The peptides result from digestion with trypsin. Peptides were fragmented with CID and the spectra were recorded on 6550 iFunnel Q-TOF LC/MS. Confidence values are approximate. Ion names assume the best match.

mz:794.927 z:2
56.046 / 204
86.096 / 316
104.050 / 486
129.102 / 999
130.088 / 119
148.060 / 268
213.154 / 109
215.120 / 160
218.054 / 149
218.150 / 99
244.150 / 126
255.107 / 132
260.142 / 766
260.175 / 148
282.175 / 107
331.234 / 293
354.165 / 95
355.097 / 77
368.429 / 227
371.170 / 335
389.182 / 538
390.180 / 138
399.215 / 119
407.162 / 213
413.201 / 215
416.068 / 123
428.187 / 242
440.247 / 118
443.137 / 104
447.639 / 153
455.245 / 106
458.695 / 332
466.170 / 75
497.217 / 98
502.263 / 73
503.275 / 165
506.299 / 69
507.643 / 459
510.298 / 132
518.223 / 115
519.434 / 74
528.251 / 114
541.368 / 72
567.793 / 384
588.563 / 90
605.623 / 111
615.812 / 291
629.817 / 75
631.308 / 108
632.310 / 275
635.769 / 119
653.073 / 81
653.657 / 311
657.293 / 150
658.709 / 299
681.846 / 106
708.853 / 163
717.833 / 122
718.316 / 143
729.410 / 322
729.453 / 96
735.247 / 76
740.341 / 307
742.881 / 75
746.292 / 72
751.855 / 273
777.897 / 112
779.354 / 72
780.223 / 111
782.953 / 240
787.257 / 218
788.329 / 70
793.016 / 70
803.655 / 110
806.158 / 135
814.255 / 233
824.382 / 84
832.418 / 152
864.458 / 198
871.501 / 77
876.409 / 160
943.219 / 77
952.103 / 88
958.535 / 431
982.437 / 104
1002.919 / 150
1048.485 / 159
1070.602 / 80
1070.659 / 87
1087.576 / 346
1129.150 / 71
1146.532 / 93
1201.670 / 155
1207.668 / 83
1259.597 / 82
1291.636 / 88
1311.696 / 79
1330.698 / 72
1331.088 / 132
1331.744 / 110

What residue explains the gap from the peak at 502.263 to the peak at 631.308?
The separation is 129.045, consistent with glutamate (E) at residue mass 129.043.

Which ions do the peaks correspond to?
218.15 (y2+ +AK); 331.23 (y3+ +I); 541.37 (y5+ +PI); 871.50 (y8+ +ICN); 958.54 (y9+ +S); 1087.58 (y10+ +E); 729.41 (y13++ +KEL); 260.14 (b2+ +MK); 389.18 (b3+ +E); 502.26 (b4+ +L); 631.31 (b5+ +E); 1048.49 (b9+); 629.82 (b11++ +PI); 129.10 (y1-H2O+); 130.09 (y1-NH3+); 1311.70 (y12-H2O+); 371.17 (b3-H2O+); 86.10 (immonium L/I); 104.05 (immonium M)

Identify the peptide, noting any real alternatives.
MKELESICNPIIAK (prob. 0.99)

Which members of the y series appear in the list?
y2, y3, y5, y8, y9, y10 and y13.

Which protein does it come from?
Heat shock 70 kDa protein 4 (L484_026327, W9R5Z5, Morus notabilis), residues 602 to 615.

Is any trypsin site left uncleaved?
Missed sites: 1, after K2.

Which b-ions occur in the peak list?
b2, b3, b4, b5, b9 and b11.